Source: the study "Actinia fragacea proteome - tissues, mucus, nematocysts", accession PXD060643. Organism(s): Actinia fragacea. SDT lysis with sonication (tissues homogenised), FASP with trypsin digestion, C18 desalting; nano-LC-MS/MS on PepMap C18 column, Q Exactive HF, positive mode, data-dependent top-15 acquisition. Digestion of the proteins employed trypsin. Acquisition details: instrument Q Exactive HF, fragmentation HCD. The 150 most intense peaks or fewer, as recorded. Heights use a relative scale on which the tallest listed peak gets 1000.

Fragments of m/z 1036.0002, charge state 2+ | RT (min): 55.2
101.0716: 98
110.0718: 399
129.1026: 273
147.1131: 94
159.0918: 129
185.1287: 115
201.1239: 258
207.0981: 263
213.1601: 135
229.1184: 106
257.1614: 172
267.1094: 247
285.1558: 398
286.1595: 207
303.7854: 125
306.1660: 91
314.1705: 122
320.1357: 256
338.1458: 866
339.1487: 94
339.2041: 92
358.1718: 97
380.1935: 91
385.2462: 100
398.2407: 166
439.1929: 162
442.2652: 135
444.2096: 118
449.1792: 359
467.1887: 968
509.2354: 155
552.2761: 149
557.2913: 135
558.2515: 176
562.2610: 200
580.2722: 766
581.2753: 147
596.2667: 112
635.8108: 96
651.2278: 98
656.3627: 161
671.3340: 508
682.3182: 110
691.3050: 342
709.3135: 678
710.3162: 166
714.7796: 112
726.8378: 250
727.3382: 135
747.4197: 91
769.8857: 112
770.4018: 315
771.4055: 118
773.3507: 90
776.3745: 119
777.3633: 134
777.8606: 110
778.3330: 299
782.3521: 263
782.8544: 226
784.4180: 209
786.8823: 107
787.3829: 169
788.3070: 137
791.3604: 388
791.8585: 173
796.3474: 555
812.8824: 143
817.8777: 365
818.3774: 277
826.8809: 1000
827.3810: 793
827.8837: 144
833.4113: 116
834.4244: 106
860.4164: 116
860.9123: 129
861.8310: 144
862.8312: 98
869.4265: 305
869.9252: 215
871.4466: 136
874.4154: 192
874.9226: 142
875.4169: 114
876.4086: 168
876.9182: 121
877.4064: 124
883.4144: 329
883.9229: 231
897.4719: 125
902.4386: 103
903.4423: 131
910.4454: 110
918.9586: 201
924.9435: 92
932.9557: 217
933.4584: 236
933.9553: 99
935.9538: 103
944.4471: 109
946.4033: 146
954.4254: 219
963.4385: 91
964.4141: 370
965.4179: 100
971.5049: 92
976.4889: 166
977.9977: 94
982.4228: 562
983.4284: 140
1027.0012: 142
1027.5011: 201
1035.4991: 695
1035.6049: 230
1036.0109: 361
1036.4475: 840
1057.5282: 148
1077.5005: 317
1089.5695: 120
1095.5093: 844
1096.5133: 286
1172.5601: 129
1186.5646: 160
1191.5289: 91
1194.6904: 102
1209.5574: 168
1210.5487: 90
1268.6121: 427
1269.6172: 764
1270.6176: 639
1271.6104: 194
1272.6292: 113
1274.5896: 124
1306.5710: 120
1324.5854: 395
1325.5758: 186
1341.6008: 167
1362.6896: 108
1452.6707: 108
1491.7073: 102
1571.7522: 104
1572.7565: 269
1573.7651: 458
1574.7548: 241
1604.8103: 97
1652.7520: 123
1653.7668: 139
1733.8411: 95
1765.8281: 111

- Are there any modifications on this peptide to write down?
  No, there is none to report.

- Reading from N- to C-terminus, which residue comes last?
  Serine, i.e. S.

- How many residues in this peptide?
  Its length is 18 residues.

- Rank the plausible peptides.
  EAHELESWINDKEAIVTS
Probability correct: 0.99

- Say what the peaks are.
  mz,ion
826.8809,b14++
467.1887,b4
338.1458,b3
1095.5093,b9
827.3810,b14++ M+1
580.2722,b5
709.3135,b6
982.4228,b8
796.3474,b7
110.0718,Imm-H
1324.5854,b11
791.3604,b13++
964.4141,b8-H2O
817.8777,b14-H2O++
449.1792,b4-H2O
691.3050,b6-H2O
883.4144,b15++
1077.5005,b9-H2O
778.3330,b7-H2O
1096.5133,b9 M+1
818.3774,b14-H2O++ M+1
207.0981,y2
782.3521,b13-H2O++
201.1239,int VT
320.1357,b3-H2O
726.8378,b12++
267.1094,int HE
933.4584,b16++ M+1
883.9229,b15++ M+1
782.8544,b13-H2O++ M+1
954.4254,a8
932.9557,b16++
1027.5011,parent-NH3++
562.2610,b5-H2O
874.4154,b15-H2O++
791.8585,b13++ M+1
1209.5574,b10
710.3162,b6 M+1
976.4889,y9
439.1929,a4
509.2354,int HELE
552.2761,a5
581.2753,b5 M+1
827.8837,b14++ M+2
1027.0012,parent-H2O++
874.9226,b15-H2O++ M+1
983.4284,b8 M+1
1653.7668,b14 M+1
727.3382,b12++ M+1
213.1601,int IV
442.2652,int KEAI
159.0918,Imm-W
1652.7520,b14
314.1705,int EAI
1089.5695,y10
1306.5710,b11-H2O
444.2096,int DKEA
185.1287,int AI
875.4169,b15-H2O++ M+2
596.2667,b10-H2O++
1765.8281,b15
1362.6896,y12
1452.6707,b12
935.9538,y16++
385.2462,int AIVT
965.4179,b8-H2O M+1
933.9553,b16++ M+2
358.1718,int NDK
1604.8103,y14
1733.8411,y15
339.1487,b3 M+1
306.1660,y3
747.4197,y7
1191.5289,b10-H2O
380.1935,int HEL

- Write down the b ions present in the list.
  b3, b4, b5, b6, b7, b8, b9, b10, b11, b12, b13, b14, b15 and b16.

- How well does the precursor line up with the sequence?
  theoretical_mz=1036.0026; error=-2.3 ppm.

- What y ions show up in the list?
  y2, y3, y7, y9, y10, y12, y14, y15 and y16.

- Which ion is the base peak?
  Peak at m/z 826.8809, assigned b14++: the first 14 residues (EAHELESWINDKEA), charge 2+.